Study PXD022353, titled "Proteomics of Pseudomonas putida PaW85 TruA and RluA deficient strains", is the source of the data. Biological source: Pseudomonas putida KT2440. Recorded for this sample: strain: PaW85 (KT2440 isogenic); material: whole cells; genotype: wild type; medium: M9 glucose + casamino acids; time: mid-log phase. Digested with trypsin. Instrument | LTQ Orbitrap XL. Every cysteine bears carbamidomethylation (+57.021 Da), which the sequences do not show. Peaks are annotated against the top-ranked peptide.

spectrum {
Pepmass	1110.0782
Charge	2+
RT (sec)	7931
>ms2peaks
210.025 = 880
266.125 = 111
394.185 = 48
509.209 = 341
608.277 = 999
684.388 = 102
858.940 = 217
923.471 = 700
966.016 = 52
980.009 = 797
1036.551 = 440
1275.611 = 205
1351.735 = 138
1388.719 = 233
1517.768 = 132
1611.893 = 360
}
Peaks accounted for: 1611.893 = y14, 266.125 = b3, 394.185 = b4, 509.209 = b5, 608.277 = b6, 1275.611 = b12, 1388.719 = b13, 1517.768 = b14, 858.940 = b16^2, 923.471 = b17^2, 980.009 = b18^2, 1036.551 = b19^2, 684.388 = y6-H2O
ID: AGHQDVPKDDVIIEKAEIIE
Reliability: 99%
Alternatives: none found
Precursor mass error: -2.8 ppm | Explained intensity: 81% | Backbone bonds with an ion: 11 of 19 | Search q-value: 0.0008 | Protein: Peptidyl-prolyl cis-trans isomerase (ppiB, Q88IU6) | Measured neutral mass: 2218.142 Da | Order not fixed by the main ion series: A1-H3, P7-I12, K15-A16